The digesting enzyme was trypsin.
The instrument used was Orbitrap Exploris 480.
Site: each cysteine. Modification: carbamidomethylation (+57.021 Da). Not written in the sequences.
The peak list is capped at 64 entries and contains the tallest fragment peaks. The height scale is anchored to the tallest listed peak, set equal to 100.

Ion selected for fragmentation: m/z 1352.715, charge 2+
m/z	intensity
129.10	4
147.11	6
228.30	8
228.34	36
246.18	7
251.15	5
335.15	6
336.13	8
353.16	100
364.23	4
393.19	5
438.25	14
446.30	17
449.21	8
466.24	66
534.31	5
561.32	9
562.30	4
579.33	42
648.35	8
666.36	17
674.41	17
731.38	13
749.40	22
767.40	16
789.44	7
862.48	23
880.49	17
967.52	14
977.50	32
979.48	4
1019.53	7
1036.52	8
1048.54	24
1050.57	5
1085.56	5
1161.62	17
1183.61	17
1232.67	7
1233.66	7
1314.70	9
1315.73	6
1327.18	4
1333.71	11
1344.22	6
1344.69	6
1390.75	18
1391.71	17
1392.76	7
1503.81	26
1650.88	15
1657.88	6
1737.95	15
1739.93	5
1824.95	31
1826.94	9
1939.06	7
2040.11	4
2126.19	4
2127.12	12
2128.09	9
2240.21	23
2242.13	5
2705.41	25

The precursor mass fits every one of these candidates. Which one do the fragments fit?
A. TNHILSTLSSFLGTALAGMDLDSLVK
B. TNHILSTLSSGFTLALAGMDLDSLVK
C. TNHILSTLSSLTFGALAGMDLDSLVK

The answer is A. Matched b and y ions: 22 for A, 19 for B and 19 for C.

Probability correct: 0.99
Fragment ions: 147.11 y(1), 246.18 y(2), 446.30 y(4), 561.32 y(5), 674.41 y(6), 789.44 y(7), 977.50 y(9), 1048.54 y(10), 1161.62 y(11), 1232.67 y(12), 1333.71 y(13), 1503.81 y(15), 1650.88 y(16), 1824.95 y(18), 353.16 b(3), 466.24 b(4), 579.33 b(5), 666.36 b(6), 767.40 b(7), 880.49 b(8), 967.52 b(9), 1314.70 b(12), 129.10 y(1)-18, 335.15 b(3)-18, 336.13 b(3)-17, 449.21 b(4)-17, 562.30 b(5)-17, 648.35 b(6)-18, 749.40 b(7)-18, 862.48 b(8)-18, 1183.61 b(11)-18, 2242.13 b(22)-17, 438.25 a(4), 1344.22 parent-17(2+), 251.15 internal HI